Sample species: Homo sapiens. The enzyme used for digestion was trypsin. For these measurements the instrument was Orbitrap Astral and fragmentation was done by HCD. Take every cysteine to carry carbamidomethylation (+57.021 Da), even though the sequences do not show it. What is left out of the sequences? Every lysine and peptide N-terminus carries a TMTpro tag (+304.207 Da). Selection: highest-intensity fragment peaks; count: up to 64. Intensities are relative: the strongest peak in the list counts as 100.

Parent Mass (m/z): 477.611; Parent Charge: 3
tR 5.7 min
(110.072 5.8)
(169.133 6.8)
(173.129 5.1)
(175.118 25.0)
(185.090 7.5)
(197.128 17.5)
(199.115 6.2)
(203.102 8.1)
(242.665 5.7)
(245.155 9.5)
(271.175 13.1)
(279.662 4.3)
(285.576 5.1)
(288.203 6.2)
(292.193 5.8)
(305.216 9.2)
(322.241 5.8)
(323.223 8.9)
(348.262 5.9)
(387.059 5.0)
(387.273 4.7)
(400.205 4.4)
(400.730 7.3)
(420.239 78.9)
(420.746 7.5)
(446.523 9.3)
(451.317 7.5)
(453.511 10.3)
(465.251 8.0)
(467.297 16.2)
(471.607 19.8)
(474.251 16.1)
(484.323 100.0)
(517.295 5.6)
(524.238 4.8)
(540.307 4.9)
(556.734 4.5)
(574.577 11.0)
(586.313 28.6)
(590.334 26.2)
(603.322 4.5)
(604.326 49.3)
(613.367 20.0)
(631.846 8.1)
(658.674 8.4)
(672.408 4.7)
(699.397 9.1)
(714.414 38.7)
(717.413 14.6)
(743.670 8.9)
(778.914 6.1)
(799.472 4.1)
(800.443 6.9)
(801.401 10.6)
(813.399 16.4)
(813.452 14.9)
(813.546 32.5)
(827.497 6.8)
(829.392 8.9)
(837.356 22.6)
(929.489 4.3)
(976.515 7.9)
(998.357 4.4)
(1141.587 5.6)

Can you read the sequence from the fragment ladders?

At charge 3+, a precursor m/z of 477.611 gives a neutral mass of 1429.811 Da.

y series | from C-terminus | start H2O + H+ (19.018):
y1 175.118: +156.100 = R
y2 288.203: +113.085 = L/I
y3 387.273: +99.070 = V
y4 484.323: +97.050 = P
y5 613.367: +129.044 = E
y6 714.414: +101.047 = T
y7 827.497: +113.083 = L/I
MH+ exceeds the last y ion by 603.32, corresponding to an unassigned stretch

Reading from the N-terminal end, the b series starts at a proton (1.007):
b1 420.239: +419.232 = D with the terminal +304.21
b2 517.295: +97.056 = P
b3 604.326: +87.031 = S
b4 717.413: +113.087 = L/I

With a calculated mass of 1429.810 Da, DPSLTEPVIR is the matched peptide. The steps do not tell L from I, so the letters chosen there are not shown by the ladders.

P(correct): 99%
Peaks accounted for: 175.118 = y1, 288.203 = y2, 387.273 = y3, 484.323 = y4, 242.665 = y4 2+, 613.367 = y5, 714.414 = y6, 827.497 = y7, 420.239 = b1, 517.295 = b2, 604.326 = b3, 717.413 = b4, 271.175 = y2-NH3, 467.297 = y4-NH3, 586.313 = b3-H2O, 699.397 = b4-H2O, 800.443 = b5-H2O, 929.489 = b6-H2O, 471.607 = precursor-H2O 3+, 169.133 = internal PV-CO, 185.090 = internal PS, 197.128 = internal PV, 305.216 = cleaved tag